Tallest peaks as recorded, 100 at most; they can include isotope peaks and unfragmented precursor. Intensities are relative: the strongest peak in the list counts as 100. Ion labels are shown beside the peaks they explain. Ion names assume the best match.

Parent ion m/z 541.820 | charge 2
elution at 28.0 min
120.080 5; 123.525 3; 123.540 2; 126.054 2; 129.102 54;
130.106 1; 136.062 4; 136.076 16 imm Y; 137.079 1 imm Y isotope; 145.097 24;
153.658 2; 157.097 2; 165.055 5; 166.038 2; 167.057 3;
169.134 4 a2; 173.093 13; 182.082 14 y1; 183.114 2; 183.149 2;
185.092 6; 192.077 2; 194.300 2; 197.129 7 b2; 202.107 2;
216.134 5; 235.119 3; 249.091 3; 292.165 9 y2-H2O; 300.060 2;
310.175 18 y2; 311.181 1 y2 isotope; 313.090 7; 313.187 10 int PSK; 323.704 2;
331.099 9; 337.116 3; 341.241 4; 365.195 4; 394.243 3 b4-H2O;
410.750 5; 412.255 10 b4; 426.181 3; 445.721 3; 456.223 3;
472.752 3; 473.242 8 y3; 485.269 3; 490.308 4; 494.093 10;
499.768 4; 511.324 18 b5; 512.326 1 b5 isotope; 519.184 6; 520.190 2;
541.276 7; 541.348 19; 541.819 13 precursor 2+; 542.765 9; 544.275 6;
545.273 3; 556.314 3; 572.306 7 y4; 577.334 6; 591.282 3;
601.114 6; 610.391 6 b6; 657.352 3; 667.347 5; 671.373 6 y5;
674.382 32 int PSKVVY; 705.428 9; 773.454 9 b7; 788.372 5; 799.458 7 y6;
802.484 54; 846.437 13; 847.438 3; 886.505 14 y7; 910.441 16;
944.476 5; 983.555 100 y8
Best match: VPSKVVYKY
Est. probability: 99%
Modified residues: none
Elemental formula: C53H83N11O13
Explained intensity: 44%
Backbone bonds with an ion: 8 of 8
From protein: Small ribosomal subunit protein uS3m (MRPS24, Q96EL2)
Taxon: Homo sapiens
Neutral mass: 1081.625 Da

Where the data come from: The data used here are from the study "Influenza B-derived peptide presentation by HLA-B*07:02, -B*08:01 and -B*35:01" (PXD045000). Sample from Homo sapiens. Conditions of this sample: strain: C1R.B*35:01; material: B-lymphoblastoid cells; genotype: transfected with HLA-B*35:01; treatment: uninfected; extract: HLA class I peptides immunopurified with W6/32 antibody; fraction: pool 2. Was there a digestion step? No, the peptides were measured without protease treatment. Spectra were acquired on Q Exactive.